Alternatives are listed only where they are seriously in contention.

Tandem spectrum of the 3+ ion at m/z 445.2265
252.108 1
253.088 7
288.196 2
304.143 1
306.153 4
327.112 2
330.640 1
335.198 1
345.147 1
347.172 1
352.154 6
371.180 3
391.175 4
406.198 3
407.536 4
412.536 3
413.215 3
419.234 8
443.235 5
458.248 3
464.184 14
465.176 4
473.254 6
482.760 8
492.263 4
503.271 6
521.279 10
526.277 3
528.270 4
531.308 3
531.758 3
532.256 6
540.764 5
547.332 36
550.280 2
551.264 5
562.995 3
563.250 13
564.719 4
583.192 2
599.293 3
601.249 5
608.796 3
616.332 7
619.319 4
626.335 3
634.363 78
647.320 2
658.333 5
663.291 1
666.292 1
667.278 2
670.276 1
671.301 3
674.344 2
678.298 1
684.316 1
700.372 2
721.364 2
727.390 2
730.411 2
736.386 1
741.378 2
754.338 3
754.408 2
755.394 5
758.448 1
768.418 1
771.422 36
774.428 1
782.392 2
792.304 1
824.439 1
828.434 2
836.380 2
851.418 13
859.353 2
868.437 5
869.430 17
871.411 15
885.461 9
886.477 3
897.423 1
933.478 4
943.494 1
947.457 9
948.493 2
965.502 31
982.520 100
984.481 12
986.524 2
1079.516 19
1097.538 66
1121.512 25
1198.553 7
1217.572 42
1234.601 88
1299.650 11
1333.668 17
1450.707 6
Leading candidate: VHDPNHSKMRL (prob. 99%)
Chemical formula: C56H92N20O16S
Calculated monoisotopic mass: 1332.6721 Da
Cleavages seen: 9 of 10
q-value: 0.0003
Source protein: KAT8 regulatory NSL complex subunit 1 (KANSL1, Q7Z3B3)
Residues whose order the peaks leave open: R10-L11
Matched peaks: 288.196: y2 | 419.234: y3 | 547.332: y4 | 634.363: y5 | 771.422: y6 | 885.461: y7 | 443.235: y7^2 | 982.520: y8 | 1097.538: y9 | 1234.601: y10 | 352.154: b3 | 563.250: b5 | 868.437: y7-17 | 482.760: y8-18^2 | 1079.516: y9-18 | 540.764: y9-17^2 | 1217.572: y10-17 | 608.796: y10-18^2 | 897.423: b8-18 | 1333.668: prec | 252.108: internal-NH | 253.088: internal-HD | 347.172: internal-SKM | 464.184: internal-HDPN | 503.271: internal-SKMR | 886.477: y7 iso1

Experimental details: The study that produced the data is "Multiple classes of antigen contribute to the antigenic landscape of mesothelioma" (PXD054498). Sample: Homo sapiens. The experiment did not involve protease digestion of the sample. Data were collected on Bruker Daltonics timsTOF series.